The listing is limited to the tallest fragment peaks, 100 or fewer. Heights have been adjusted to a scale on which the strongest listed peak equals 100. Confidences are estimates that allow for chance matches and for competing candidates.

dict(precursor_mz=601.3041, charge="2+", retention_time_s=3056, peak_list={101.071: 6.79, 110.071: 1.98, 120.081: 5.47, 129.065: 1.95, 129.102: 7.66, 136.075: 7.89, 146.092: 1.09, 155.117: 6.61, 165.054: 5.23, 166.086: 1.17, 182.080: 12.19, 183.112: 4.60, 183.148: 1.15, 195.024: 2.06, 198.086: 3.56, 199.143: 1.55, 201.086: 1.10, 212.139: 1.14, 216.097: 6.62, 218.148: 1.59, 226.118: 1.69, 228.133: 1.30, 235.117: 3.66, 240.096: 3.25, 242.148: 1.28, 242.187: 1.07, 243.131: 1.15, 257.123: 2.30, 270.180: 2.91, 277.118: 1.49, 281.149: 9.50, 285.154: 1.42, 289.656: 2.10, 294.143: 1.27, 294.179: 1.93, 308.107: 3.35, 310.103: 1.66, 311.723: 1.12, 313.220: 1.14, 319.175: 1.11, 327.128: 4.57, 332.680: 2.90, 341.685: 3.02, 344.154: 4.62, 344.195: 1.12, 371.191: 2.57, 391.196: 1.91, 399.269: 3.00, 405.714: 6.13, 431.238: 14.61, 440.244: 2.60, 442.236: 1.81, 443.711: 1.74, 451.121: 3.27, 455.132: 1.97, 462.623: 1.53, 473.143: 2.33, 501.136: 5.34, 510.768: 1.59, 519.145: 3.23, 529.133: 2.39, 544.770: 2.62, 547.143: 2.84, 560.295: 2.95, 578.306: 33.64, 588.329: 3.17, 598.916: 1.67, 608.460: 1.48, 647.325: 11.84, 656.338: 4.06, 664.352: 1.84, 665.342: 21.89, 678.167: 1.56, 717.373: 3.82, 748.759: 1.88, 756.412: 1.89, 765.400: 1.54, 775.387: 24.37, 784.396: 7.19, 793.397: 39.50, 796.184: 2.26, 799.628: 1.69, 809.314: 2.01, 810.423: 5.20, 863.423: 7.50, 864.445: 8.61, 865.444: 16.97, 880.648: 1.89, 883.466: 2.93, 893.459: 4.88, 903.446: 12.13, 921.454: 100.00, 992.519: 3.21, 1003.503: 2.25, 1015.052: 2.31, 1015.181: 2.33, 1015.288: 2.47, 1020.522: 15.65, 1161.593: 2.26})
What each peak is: y1 = 182.080, y2 = 281.149, b2 = 235.117, b4 = 431.238, b5 = 578.306, b5^2 = 289.656, b6 = 665.342, b7 = 793.397, b8 = 921.454, b9 = 1020.522, b9^2 = 510.768, y3-H2O = 391.196, b5-H2O = 560.295, b6-H2O = 647.325, b7-H2O = 775.387, b8-H2O = 903.446, b9-NH3 = 1003.503, a7 = 765.400, a8 = 893.459, int. SQ-H2O = 198.086, int. SQ = 216.097, int. QV = 228.133, int. QQ = 257.123, int. PPV = 294.179, int. SQQ = 344.154, int. PVF = 344.195, int. PPVFSQ = 656.338, imm(Q) = 101.071, imm(H) = 110.071, imm(F) = 120.081, imm(Y) = 136.075
Matches:
1) HPPVFSQQVY, probability 0.99
Formula: C57H80N14O15
Matched intensity: 64%
Backbone bonds with an ion: 7 of 9
Observed mass: 1200.594 Da
Order not shown by the fragments: H1-P2, P3-V4

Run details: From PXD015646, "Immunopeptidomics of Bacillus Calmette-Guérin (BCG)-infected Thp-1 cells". Recorded for this sample: organism: Homo sapiens infected with Mycobacterium bovis BCG; strain: THP-1; material: macrophage-like cells (PMA-differentiated); treatment: infection with BCG-GFP; extract: HLA class I-bound peptides (W6/32 immunoprecipitation); fraction: pooled odd HPLC fractions. Enzyme field: none; sample not digested. Measured on Orbitrap Fusion Lumos.